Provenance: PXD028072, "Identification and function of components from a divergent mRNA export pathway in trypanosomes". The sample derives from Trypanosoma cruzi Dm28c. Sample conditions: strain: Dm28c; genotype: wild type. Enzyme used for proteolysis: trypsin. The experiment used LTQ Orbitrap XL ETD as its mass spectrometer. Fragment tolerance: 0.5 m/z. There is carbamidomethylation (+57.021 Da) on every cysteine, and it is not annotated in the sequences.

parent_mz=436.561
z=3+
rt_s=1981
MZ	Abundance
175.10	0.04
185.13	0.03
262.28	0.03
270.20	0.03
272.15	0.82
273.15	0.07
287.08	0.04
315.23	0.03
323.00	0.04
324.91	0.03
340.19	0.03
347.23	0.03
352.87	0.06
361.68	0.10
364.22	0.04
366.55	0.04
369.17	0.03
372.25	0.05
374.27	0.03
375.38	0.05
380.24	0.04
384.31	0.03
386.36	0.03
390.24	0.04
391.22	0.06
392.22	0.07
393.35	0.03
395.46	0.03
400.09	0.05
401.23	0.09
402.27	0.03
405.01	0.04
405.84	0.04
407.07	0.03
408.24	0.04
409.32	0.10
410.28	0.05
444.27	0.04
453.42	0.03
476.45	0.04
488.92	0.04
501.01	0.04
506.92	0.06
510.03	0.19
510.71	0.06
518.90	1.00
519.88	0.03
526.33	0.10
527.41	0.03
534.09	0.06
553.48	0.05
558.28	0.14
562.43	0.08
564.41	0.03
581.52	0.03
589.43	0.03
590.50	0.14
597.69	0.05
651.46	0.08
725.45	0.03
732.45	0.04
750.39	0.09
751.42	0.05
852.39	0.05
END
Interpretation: LAEHLSVNGDPR
Assignment confidence: confident, 99%
Species: Trypanosoma cruzi | Observed mass: 1306.661 Da | Residues whose order the peaks leave open: L1-A2, E3-L5, G9-D10
Fragment assignments: y1 = 175.10 | y2 = 272.15 | y4 = 444.27 | y5 = 558.28 | b2 = 185.13 | b5 = 564.41 | b6 = 651.46 | b7 = 750.39 | b10++ = 518.90 | b10-H2O++ = 510.03 | b7 isotope = 751.42